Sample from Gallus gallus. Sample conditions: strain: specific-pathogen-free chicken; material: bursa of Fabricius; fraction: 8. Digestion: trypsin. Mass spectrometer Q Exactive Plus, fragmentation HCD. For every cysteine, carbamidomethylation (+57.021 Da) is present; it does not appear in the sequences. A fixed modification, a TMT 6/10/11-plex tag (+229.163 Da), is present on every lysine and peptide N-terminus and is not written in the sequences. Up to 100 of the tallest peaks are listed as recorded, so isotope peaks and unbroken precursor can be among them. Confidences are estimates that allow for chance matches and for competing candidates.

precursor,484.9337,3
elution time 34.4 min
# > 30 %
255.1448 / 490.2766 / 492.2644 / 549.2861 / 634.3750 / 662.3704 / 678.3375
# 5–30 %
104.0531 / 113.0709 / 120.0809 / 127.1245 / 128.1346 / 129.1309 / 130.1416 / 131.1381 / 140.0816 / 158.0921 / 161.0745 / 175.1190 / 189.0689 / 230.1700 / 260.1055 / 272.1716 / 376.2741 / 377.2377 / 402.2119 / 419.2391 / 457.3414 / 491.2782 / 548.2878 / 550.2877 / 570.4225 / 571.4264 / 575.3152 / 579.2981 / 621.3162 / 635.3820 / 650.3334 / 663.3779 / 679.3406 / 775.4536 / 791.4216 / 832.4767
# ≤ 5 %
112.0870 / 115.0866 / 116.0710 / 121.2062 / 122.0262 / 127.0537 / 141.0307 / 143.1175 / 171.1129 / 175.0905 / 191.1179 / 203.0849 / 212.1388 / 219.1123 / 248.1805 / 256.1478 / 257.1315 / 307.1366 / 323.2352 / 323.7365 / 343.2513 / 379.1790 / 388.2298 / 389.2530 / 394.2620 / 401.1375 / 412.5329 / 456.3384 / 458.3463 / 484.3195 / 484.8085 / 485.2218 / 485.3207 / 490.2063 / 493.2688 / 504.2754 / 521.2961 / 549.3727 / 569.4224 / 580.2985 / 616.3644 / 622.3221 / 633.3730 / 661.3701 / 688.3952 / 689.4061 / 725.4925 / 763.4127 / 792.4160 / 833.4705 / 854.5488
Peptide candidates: {"FDGILGMAFPR": "almost certain"}
Modifications: only the fixed ones | Elemental formula: C65[13C]4H106N15[15N]O16S | Calculated mass: 1451.7798 Da | Mass error: -0.4 ppm | Bonds covered: 10 of 10 | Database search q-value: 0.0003 | Observed mass: 1451.779 Da
Annotated peaks: 104.0531 -> immonium M, 112.0870 -> immonium R-NH3, 120.0809 -> immonium F, 127.1245 -> reporter ion, 128.1346 -> reporter ion, 129.1309 -> reporter ion, 130.1416 -> reporter ion, 131.1381 -> reporter ion, 143.1175 -> int(GI-CO), 158.0921 -> y1-NH3, 161.0745 -> int(GM-CO), 171.1129 -> int(GI), 175.0905 -> int(MA-CO), 175.1190 -> y1, 189.0689 -> int(GM), 191.1179 -> int(AF-CO), 203.0849 -> int(MA), 219.1123 -> int(AF), 230.1700 -> intact tag, 255.1448 -> y2-NH3, 256.1478 -> y2-NH3 isotope, 260.1055 -> int(GMA), 272.1716 -> y2, 377.2377 -> b1, 402.2119 -> y3-NH3, 419.2391 -> y3, 490.2766 -> y4, 491.2782 -> y4 isotope, 492.2644 -> b2, 493.2688 -> b2 isotope, 521.2961 -> a3, 549.2861 -> b3, 550.2877 -> b3 isotope, 621.3162 -> y5, 622.3221 -> y5 isotope, 634.3750 -> a4, 635.3820 -> a4 isotope, 662.3704 -> b4, 663.3779 -> b4 isotope, 678.3375 -> y6, 679.3406 -> y6 isotope, 775.4536 -> b5, 791.4216 -> y7, 832.4767 -> b6